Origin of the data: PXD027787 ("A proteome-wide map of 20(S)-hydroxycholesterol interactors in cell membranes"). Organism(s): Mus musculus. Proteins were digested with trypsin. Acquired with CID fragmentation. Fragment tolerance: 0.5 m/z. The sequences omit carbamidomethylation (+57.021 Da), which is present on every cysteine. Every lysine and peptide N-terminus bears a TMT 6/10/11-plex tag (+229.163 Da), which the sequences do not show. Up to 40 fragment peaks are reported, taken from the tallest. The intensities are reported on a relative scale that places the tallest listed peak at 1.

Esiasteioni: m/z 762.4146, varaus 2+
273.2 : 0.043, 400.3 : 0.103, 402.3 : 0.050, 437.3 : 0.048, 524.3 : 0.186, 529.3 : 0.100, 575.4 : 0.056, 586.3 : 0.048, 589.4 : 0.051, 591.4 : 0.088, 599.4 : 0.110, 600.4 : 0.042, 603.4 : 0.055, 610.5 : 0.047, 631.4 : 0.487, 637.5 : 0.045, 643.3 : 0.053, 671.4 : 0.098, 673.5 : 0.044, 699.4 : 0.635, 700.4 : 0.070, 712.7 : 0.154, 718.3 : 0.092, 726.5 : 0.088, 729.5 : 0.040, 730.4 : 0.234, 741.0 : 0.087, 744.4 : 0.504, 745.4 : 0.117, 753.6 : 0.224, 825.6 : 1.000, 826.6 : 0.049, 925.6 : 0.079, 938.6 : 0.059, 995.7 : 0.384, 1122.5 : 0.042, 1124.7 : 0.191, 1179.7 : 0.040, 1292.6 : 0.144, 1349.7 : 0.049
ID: AQYLM[Oxidation]QAAGLGR - 40%
Precursor neutral mass: 1522.815 Da
Peak assignments:
273.2 : 0.043 [a1], 400.3 : 0.103 [?], 402.3 : 0.050 [y4], 437.3 : 0.048 [?], 524.3 : 0.186 [?], 529.3 : 0.100 [?], 575.4 : 0.056 [b3-NH3], 586.3 : 0.048 [?], 589.4 : 0.051 [?], 591.4 : 0.088 [?], 599.4 : 0.110 [?], 600.4 : 0.042 [?], 603.4 : 0.055 [?], 610.5 : 0.047 [?], 631.4 : 0.487 [?], 637.5 : 0.045 [?], 643.3 : 0.053 [?], 671.4 : 0.098 [?], 673.5 : 0.044 [?], 699.4 : 0.635 [?], 700.4 : 0.070 [?], 712.7 : 0.154 [?], 718.3 : 0.092 [?], 726.5 : 0.088 [?], 729.5 : 0.040 [?], 730.4 : 0.234 [?], 741.0 : 0.087 [?], 744.4 : 0.504 [?], 745.4 : 0.117 [?], 753.6 : 0.224 [p-H2O^2], 825.6 : 1.000 [?], 826.6 : 0.049 [?], 925.6 : 0.079 [?], 938.6 : 0.059 [?], 995.7 : 0.384 [?], 1122.5 : 0.042 [b8], 1124.7 : 0.191 [?], 1179.7 : 0.040 [b9], 1292.6 : 0.144 [b10], 1349.7 : 0.049 [b11]